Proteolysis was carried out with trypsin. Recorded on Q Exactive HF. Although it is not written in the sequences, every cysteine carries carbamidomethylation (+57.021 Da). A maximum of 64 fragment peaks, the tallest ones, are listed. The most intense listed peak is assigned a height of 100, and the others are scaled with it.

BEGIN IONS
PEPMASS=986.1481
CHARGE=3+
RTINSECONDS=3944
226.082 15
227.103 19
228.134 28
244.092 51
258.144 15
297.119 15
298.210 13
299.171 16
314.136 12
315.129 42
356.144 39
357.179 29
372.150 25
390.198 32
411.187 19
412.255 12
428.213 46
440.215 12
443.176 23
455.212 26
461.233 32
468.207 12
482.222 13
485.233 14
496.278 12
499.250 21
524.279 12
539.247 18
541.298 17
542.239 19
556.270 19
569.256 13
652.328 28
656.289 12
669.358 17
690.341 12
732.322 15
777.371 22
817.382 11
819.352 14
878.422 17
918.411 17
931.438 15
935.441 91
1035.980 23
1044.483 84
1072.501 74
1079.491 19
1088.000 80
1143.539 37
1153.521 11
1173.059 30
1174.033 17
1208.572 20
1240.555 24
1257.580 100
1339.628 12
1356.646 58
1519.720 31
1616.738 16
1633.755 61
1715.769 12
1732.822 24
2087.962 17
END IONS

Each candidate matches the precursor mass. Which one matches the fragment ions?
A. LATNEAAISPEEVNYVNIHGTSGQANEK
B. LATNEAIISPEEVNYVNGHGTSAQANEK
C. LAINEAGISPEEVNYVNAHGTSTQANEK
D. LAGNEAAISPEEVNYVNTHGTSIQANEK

C
Totals of matched b and y ions: 3 for A, 2 for B, 24 for C and 4 for D.

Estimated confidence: 99%
Fragment ions:
- y3, 390.198
- y4, 461.233
- y6, 690.341
- y7, 777.371
- y8, 878.422
- y9, 935.441
- y10, 1072.501
- y11, 1143.539
- y12, 1257.580
- y13, 1356.646
- y14, 1519.720
- y15, 1633.755
- y15++, 817.382
- y16, 1732.822
- y17++, 931.438
- y19, 2087.962
- y19++, 1044.483
- y20++, 1088.000
- y22++, 1173.059
- y23++, 1208.572
- b3, 298.210
- b4, 412.255
- b5, 541.298
- b7, 669.358
- y2-H2O, 258.144
- y9-NH3, 918.411
- y12-NH3, 1240.555
- y13-NH3, 1339.628
- y15-NH3, 1616.738
- y19-NH3++, 1035.980
- y20-NH3++, 1079.491
- b7-NH3, 652.328
- int NE-H2O, 226.082
- int PE, 227.103
- int IN, 228.134
- int NE, 244.092
- int NEA-H2O, 297.119
- int AIN, 299.171
- int SPE, 314.136
- int NEA, 315.129
- int PEE, 356.144
- int INE, 357.179
- int NEAG, 372.150
- int AINE, 428.213
- int SPEE, 443.176
- int PEEV, 455.212
- int PEEVN, 569.256
- int PEEVNY, 732.322